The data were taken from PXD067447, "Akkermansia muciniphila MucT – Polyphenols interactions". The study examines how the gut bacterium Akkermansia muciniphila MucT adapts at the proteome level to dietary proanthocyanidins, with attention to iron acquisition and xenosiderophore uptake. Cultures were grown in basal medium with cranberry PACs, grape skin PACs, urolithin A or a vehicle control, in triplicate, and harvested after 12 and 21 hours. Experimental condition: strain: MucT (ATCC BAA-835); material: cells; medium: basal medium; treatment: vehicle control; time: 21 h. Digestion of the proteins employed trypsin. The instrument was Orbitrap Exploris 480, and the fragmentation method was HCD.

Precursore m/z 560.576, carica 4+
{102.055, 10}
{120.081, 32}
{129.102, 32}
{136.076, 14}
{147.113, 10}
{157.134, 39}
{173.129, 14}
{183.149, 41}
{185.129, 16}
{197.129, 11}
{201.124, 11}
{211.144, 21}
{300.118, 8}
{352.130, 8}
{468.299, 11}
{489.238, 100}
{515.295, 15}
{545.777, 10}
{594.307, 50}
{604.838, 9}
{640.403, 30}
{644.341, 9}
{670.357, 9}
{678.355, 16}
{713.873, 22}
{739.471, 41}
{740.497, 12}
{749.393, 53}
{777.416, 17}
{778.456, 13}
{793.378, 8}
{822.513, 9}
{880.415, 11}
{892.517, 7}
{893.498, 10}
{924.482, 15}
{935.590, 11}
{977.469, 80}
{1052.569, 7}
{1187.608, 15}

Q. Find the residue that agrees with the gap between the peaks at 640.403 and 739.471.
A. The match is valine (V): gap 99.068, residue mass 99.068.

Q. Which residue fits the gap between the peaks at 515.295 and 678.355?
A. A difference of 163.060 is observed; it matches tyrosine (Y), residue mass 163.063.

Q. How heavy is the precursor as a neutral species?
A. A neutral mass of 2238.275 Da follows from (m/z − 1.00728) × 4.

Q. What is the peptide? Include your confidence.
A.
- IGKLEVVITVPLPSDYPDRK	0.99

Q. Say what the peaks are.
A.
m/z 102.055: imm. E
m/z 129.102: y1-H2O+
m/z 136.076: imm. Y
m/z 147.113: y1+
m/z 173.129: internal-TV-CO
m/z 183.149: internal-PL-CO
m/z 197.129: internal-VP
m/z 201.124: internal-TV
m/z 211.144: internal-PL
m/z 300.118: internal-PSD
m/z 468.299: b9-H2O++
m/z 489.238: y8++
m/z 515.295: y4+
m/z 545.777: y9++
m/z 594.307: y10++
m/z 640.403: b6+
m/z 678.355: y5+
m/z 739.471: b7+
m/z 793.378: y6+
m/z 880.415: y7+
m/z 935.590: b9-H2O+
m/z 977.469: y8+
m/z 1187.608: y10+

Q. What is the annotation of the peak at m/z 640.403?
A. Ion b6+ is the peak at m/z 640.403: the first 6 residues (IGKLEV), charge 1+.

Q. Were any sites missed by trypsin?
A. 2 (after K3 and R19).

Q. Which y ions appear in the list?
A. y1, y4, y5, y6, y7, y8, y9 and y10.